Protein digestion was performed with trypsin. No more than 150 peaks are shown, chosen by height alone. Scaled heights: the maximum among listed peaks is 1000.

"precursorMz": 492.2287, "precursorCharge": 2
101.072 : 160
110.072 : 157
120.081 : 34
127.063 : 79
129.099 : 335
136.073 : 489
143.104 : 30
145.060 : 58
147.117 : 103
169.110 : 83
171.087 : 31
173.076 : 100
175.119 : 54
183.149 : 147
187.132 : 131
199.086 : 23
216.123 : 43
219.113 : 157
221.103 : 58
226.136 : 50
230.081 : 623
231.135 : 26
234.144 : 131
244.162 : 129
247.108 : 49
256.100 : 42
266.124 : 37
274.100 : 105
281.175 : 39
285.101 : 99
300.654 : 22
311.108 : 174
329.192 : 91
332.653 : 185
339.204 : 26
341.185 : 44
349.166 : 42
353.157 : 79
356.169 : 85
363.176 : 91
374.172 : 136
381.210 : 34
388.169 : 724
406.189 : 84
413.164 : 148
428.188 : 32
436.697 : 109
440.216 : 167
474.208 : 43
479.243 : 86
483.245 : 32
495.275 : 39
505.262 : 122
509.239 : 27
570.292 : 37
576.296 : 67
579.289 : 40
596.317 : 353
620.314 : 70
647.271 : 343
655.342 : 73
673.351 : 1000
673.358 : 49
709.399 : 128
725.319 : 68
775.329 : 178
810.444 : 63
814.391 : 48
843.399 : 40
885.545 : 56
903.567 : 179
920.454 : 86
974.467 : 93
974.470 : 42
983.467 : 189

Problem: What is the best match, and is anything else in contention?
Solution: YM[Oxidation]PAVGDSK
Conf.: 0.99
Runners-up: none

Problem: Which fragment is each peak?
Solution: 673.351 y7, 136.073 imm Y, 311.108 b2, 234.144 y2, 505.262 y5, 406.189 y4, 655.342 y7-H2O, 576.296 y6, 247.108 b2-CH4SO, 349.166 y3